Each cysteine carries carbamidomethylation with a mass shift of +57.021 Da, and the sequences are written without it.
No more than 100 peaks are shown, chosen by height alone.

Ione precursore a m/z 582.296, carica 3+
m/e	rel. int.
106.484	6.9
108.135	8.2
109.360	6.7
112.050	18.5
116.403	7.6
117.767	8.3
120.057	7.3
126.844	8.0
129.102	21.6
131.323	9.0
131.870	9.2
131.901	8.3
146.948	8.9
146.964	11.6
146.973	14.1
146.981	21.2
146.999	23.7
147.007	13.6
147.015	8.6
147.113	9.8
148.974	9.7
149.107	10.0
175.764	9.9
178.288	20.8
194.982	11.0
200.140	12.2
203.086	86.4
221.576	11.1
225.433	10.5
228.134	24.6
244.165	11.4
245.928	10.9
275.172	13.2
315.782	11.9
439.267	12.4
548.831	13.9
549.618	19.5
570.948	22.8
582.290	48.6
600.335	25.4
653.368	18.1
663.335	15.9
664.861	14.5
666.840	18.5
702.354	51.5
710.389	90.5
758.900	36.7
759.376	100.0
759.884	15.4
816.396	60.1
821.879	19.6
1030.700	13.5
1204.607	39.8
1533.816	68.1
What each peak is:
147.113	y1 +K
275.172	y2 +Q
600.335	y5 +PEV
1204.607	y10
666.840	y11^2 +Q
702.354	y12^2 +A
759.376	y13^2 +N
816.396	y14^2 +N
228.134	b2 +LN
129.102	y1-H2O
653.368	y12-H3PO4^2
710.389	y13-H3PO4^2
1533.816	y14-H3PO4
200.140	a2
759.884	y13^2 iso1
Assignment: LNNAQARPLS[Phospho]PEVQK
Confidence: high
Not ruled out: none in contention
Mods: phosphorylation on S10
Molecular formula: C71H122N23O26P
Calculated mass: 1743.8669 Da
Intensity explained: 48%
Order not shown by the fragments: A6-S10, P11-V13

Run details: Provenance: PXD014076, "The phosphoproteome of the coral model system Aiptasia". Sample from Exaiptasia diaphana. Sample conditions: material: whole anemones; extract: TiO2 phosphopeptide enrichment after high pH fractionation. The peptides result from digestion with trypsin. Where isotope peaks gave a fragment's charge, it was converted to its singly charged m/z.